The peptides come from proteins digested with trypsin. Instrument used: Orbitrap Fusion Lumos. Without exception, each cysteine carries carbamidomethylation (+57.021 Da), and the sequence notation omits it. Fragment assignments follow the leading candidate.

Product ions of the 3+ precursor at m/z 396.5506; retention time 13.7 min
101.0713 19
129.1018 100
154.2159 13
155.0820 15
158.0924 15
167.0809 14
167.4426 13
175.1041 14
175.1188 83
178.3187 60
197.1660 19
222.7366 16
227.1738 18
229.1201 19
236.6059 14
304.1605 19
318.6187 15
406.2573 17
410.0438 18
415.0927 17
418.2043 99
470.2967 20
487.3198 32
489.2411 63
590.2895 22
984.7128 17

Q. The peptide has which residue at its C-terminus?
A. Arginine (R)

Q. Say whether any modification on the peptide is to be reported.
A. No reportable modification.

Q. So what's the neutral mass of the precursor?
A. That works out to 1186.630 Da: (m/z − 1.00728) × 3.

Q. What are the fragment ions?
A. y1 +R at 175.12, y2 +E at 304.16, y3 +N at 418.20, y4 +A at 489.24, y5 +T at 590.29, b4 at 470.30, y1-NH3 at 158.09, int LL at 227.17, int LD at 229.12, immonium Q at 101.07

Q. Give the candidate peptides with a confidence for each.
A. KLLDQTANER
How sure: very strong